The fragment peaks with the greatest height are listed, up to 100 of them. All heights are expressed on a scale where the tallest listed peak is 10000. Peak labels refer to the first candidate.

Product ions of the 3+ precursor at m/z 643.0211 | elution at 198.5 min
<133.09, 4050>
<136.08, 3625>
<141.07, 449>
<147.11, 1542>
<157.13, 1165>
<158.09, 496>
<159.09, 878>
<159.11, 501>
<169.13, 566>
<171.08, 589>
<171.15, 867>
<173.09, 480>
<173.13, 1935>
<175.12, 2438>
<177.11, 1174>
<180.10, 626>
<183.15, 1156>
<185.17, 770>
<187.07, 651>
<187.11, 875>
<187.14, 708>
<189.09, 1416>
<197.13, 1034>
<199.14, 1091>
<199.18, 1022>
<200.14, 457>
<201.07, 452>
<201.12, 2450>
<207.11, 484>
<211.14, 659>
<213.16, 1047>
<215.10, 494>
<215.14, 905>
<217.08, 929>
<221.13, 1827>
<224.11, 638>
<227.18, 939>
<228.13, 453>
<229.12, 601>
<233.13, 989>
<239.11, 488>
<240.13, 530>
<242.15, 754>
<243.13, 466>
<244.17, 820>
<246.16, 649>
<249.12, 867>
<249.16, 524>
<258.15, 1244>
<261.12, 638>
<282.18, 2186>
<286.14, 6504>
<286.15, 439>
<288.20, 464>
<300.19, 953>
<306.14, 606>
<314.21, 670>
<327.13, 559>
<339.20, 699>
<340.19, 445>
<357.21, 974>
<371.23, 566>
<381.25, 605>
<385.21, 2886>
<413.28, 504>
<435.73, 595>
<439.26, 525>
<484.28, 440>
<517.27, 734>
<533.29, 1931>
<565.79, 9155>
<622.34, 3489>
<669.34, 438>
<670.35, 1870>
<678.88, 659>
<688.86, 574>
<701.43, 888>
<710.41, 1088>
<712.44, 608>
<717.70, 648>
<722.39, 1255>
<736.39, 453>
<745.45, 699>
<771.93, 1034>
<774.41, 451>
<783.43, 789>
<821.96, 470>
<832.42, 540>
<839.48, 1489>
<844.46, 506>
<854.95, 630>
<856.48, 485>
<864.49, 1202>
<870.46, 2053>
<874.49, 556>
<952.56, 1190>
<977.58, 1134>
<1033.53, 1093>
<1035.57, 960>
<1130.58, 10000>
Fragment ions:
175.12  y1
246.16  y2
533.29  y5
670.35  y6
783.43  y7
870.46  y8
435.73  y8++
1033.53  y9
517.27  y9++
1130.58  y10
565.79  y10++
622.34  y11++
678.88  y12++
722.39  y13++
771.93  y14++
187.07  b2
286.14  b3
385.21  b4
484.28  b5
158.09  y1-NH3
258.15  a3
357.21  a4
159.11  internal-VS-CO
171.15  internal-VV-CO
173.13  internal-SL-CO
183.15  internal-LP-CO
187.11  internal-VS
199.14  internal-VV
199.18  internal-LL-CO
201.12  internal-SL
211.14  internal-LP
215.10  internal-DV
227.18  internal-LL
233.13  internal-PY-CO
261.12  internal-PY
282.18  internal-VSL-H2O
300.19  internal-VSL
314.21  internal-SLL
413.28  internal-VSLL
136.08  imm(Y)
Potential peptides:
1) ADVVVSLLPYSLHGMVAR - 0.99
Modifications: none; Chemical formula: C87H143N23O24S; Precursor error: +0.9 ppm; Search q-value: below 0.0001; Order not fixed by the main ion series: A1-D2, G14-V16

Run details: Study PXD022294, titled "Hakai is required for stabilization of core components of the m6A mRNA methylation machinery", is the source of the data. The origin of the sample is Drosophila melanogaster. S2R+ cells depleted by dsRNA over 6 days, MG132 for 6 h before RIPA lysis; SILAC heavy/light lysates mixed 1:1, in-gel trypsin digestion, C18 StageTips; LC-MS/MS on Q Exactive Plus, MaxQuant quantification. Sample details: strain: S2R+; material: cells; genotype: control knockdown (lacZ dsRNA). Protease used: trypsin. Run on Q Exactive Plus, fragmented with HCD.